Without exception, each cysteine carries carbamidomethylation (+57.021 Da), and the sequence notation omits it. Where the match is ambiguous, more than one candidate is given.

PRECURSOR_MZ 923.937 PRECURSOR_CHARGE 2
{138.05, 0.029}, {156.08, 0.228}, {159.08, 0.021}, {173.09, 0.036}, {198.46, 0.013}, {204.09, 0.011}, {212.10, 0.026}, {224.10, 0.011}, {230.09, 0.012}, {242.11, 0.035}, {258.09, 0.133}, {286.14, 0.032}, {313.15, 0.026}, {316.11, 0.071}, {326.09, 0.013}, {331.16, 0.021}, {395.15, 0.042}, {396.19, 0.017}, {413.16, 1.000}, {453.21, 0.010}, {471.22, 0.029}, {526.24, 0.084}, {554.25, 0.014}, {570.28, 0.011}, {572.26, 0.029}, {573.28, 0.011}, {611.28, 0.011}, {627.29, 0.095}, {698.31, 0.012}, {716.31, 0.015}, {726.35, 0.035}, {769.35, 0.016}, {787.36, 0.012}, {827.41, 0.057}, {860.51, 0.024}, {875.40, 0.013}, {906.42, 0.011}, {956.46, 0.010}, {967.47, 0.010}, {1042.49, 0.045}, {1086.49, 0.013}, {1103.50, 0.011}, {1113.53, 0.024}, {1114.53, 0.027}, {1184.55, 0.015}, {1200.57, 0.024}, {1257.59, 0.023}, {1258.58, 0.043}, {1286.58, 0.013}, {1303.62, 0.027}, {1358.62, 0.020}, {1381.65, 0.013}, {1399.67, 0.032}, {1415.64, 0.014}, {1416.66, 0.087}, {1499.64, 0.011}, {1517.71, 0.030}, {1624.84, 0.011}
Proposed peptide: ATGTTGTGSASQTVTIPCH
Reliability: secure
Other possibilities: none close
Chemical formula: C74H123N23O30S | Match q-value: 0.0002 | Protein: Translation elongation factor IF5A C-terminal domain-containing protein (SMACR_01601, A0A8S8ZZ67) | Organism: Sordaria macrospora | Precursor neutral mass: 1845.859 Da | Termini: one end was not made by the enzyme | Stretches of unproven order: A1-T2, G3-T4, T5-T7, S11-Q12
Interpreted peaks: 413.16 [y3], 156.08 [y1], 258.09 [int. PC], 627.29 [y5], 526.24 [y4], 316.11 [y2], 827.41 [y7], 1042.49 [y9], 395.15 [y3-H2O], 173.09 [b2], 726.35 [y6], 572.26 [b7-H2O], 471.22 [b6-H2O], 1114.53 [y10+i], 1303.62 [b15-H2O], 212.10 [b3-H2O], 313.15 [b4-H2O], 1113.53 [y10], 1200.57 [y11], 1257.59 [y12], 331.16 [b4], 159.08 [int. TG], 787.36 [b10-H2O], 230.09 [int. PC-CO], 1103.50 [b13-H2O]

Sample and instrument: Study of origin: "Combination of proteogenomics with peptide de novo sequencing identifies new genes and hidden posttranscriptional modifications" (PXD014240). The sample was taken from Sordaria macrospora. The protein sample was treated with trypsin for digestion.